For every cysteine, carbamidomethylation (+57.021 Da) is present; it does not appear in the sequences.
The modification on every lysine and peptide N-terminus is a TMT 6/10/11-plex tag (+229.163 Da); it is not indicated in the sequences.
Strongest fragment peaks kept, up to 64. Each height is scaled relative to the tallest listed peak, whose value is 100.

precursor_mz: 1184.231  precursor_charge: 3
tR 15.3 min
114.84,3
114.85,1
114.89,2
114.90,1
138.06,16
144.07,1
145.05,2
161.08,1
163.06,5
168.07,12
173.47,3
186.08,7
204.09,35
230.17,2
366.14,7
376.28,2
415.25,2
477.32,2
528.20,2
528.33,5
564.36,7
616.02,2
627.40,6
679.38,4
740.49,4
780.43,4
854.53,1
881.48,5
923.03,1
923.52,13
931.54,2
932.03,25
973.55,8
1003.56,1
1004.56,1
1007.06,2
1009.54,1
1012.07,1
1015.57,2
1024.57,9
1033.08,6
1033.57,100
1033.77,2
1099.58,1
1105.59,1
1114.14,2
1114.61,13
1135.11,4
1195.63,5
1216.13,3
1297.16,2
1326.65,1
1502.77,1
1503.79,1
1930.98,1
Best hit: GGAIVLNQTTDSTK, glycosylated (about 1687 Da of glycan, composition uncertain), taking the precursor as the M+1 isotope peak [90%]
Precursor neutral mass: 3549.671 Da
Peaks accounted for:
- 138.06: ox HexNAc fragment
- 144.07: ox HexNAc fragment
- 168.07: ox HexNAc-2H2O
- 186.08: ox HexNAc-H2O
- 204.09: ox HexNAc
- 230.17: cleaved tag
- 366.14: ox HexHexNAc
- 376.28: y1
- 415.25: b3
- 477.32: y2
- 528.20: ox Hex2HexNAc
- 528.33: b4
- 564.36: y3
- 627.40: b5
- 679.38: y4
- 740.49: b6
- 780.43: y5
- 854.53: b7
- 881.48: y6
- 932.03: Y0(2+)
- 1009.54: y7
- 1033.57: Y1(2+)
- 1135.11: Y2(2+)
- 1216.13: Y3(2+)
- 1297.16: Y4(2+)

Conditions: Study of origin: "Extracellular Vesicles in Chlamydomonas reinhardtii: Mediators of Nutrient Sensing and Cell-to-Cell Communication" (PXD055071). In terms of species, the sample is from Chlamydomonas reinhardtii. The sample: material: extracellular vesicles from culture medium. The digest was prepared with trypsin. How were the spectra acquired? On Orbitrap Fusion, using HCD.